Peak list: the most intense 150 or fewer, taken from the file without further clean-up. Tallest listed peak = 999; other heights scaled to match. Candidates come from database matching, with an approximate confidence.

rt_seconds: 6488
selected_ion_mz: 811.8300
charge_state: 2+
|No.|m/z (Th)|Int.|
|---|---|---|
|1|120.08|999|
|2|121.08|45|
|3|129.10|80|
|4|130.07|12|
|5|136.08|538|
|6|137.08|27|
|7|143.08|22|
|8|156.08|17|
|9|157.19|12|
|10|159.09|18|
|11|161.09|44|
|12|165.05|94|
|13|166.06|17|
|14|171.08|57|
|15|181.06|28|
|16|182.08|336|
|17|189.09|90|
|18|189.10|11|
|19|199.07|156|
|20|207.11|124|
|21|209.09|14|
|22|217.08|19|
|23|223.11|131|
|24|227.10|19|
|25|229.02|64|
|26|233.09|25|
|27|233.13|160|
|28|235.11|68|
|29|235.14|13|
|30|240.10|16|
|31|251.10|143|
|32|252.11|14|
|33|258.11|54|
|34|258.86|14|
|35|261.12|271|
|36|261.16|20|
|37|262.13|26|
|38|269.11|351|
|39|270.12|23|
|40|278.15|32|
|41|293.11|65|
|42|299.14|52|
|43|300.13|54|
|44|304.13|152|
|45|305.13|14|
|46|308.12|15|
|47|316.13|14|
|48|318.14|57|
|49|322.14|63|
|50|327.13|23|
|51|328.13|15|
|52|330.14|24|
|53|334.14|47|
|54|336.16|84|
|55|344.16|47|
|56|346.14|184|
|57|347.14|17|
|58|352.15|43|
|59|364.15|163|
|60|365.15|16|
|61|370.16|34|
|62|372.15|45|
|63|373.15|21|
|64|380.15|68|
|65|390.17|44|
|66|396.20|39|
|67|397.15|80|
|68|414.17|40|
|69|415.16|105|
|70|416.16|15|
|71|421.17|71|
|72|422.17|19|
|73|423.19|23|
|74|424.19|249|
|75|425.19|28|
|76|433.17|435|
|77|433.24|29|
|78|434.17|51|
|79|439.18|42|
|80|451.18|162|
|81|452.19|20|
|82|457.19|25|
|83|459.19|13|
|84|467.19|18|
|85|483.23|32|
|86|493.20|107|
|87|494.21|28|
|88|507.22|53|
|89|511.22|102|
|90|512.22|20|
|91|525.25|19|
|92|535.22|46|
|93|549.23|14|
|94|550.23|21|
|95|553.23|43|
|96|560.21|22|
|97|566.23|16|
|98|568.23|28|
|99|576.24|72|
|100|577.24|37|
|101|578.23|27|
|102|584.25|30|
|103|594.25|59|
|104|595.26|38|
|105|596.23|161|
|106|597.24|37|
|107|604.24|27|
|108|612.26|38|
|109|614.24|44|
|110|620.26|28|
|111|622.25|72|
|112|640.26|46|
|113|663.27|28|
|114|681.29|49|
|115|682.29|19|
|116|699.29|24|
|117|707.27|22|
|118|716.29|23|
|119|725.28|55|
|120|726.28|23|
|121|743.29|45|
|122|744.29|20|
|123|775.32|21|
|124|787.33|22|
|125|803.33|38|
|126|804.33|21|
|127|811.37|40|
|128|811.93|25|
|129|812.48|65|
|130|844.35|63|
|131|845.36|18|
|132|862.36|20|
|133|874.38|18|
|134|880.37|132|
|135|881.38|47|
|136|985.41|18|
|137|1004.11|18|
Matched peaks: 120.08 immonium F, 121.08 immonium F iso1, 136.08 immonium Y, 137.08 immonium Y iso1, 182.08 y1, 189.09 a2, 199.07 b2-H2O, 207.11 internal SF-CO, 209.09 internal EP-H2O, 217.08 b2, 227.10 internal EP, 233.13 internal PY-CO, 235.11 internal SF, 251.10 y2-H2O, 252.11 y2-H2O iso1, 261.12 internal PY, 262.13 internal PY iso1, 269.11 y2, 270.12 y2 iso1, 293.11 internal YE, 299.14 internal YY-CO, 304.13 internal SFS-H2O, 305.13 internal SFS-H2O iso1, 322.14 internal SFS, 327.13 internal YY, 336.16 a3, 346.14 b3-H2O, 347.14 b3-H2O iso1, 352.15 y3-H2O, 364.15 b3, 370.16 y3, 372.15 internal YEP-H2O, 380.15 internal SYE, 390.17 internal YEP, 414.17 internal YYS, 423.19 a4, 424.19 internal PYY, 425.19 internal PYY iso1, 433.17 b4-H2O, 434.17 b4-H2O iso1, 439.18 y4-H2O, 451.18 b4, 452.19 b4 iso1, 457.19 y4, 511.22 internal PYYS, 512.22 internal PYYS iso1, 553.23 internal YEPY, 596.23 b5-H2O, 612.26 internal PYYST, 614.24 b5, 620.26 y5, 725.28 b6-H2O, 726.28 b6-H2O iso1, 743.29 b6, 744.29 b6 iso1, 862.36 y7-H2O, 880.37 y7, 881.38 y7 iso1, 985.41 b8-H2O
Top hit: (ac)-SSFSYEPYYSTSY (confidence 99%)
Modifications: acetylation on the N-terminus
Theoretical neutral mass: 1621.6460 Da
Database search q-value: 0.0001
From protein: Neurofilament light polypeptide (NEFL, P07196)
Position in protein: 2-14
Taxon: Homo sapiens
Observed mass: 1621.645 Da

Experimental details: Sample from Homo sapiens. Sample conditions: material: frontal cortex; clinical group: Alzheimer's disease. The peptides come from proteins digested with Lys-N. The measurements used Orbitrap Eclipse as the mass spectrometer and HCD for fragmentation.